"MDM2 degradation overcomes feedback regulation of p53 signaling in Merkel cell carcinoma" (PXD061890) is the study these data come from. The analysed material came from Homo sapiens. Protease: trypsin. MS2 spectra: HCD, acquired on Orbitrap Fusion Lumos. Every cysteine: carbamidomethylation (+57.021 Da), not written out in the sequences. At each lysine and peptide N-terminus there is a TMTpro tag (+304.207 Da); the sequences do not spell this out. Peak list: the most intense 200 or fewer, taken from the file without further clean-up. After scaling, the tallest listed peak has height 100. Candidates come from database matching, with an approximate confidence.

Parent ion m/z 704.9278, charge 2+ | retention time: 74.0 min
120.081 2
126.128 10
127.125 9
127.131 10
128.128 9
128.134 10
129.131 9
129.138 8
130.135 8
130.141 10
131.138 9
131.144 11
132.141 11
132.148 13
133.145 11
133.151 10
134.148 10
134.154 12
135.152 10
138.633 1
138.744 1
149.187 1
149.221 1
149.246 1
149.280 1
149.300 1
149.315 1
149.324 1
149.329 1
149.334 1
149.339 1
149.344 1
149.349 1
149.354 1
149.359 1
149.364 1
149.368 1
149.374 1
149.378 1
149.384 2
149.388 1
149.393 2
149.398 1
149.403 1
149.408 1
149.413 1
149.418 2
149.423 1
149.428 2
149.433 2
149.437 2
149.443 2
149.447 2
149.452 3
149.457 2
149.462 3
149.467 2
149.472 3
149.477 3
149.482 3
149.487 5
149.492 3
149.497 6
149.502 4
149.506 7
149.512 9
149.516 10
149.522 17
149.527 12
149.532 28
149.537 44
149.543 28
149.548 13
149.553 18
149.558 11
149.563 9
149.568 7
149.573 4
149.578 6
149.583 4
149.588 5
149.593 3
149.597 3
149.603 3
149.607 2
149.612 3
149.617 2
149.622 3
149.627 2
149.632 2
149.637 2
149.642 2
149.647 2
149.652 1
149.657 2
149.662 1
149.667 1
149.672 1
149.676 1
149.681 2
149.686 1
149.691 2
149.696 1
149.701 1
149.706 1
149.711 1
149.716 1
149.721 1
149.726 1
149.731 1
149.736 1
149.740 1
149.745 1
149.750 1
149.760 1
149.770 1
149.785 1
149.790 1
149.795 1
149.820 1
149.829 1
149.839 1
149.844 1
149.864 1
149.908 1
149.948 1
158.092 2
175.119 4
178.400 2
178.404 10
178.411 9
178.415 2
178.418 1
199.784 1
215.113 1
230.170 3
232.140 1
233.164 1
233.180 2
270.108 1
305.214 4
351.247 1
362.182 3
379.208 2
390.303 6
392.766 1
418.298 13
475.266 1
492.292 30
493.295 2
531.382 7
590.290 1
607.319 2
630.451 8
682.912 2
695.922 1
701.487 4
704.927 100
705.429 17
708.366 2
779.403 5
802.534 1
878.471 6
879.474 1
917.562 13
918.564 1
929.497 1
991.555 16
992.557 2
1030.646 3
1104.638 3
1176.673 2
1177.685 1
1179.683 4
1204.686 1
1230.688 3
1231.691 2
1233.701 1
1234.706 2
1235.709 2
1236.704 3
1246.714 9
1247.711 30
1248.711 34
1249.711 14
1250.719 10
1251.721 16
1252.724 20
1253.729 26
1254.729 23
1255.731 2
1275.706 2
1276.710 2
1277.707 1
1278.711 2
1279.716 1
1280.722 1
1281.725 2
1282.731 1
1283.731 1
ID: ILVATN[Deamidated]LFGR, secure
Mods: deamidation on N6
Intensity explained: 41%
Cleavages seen: 9 of 9
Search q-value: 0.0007
Order not shown by the fragments: none
Fragment assignments: 120.081 = immonium F; 126.128 = reporter; 127.125 = reporter; 127.131 = reporter; 128.128 = reporter; 128.134 = reporter; 129.131 = reporter; 129.138 = reporter; 130.135 = reporter; 130.141 = reporter; 131.138 = reporter; 131.144 = reporter; 132.141 = reporter; 132.148 = reporter; 133.145 = reporter; 133.151 = reporter; 134.148 = reporter; 134.154 = reporter; 135.152 = reporter; 158.092 = y1-NH3; 175.119 = y1; 215.113 = y2-NH3; 232.140 = y2; 305.214 = cleaved tag; 362.182 = y3-NH3; 379.208 = y3; 390.303 = a1; 418.298 = b1; 475.266 = y4-NH3; 492.292 = y4; 493.295 = y4 isotope; 531.382 = b2; 590.290 = y5-NH3; 607.319 = y5; 630.451 = b3; 695.922 = prec-H2O++; 701.487 = b4; 704.927 = prec++; 705.429 = prec++ isotope; 708.366 = y6; 779.403 = y7; 802.534 = b5; 878.471 = y8; 879.474 = y8 isotope; 917.562 = b6; 918.564 = b6 isotope; 991.555 = y9; 992.557 = y9 isotope; 1030.646 = b7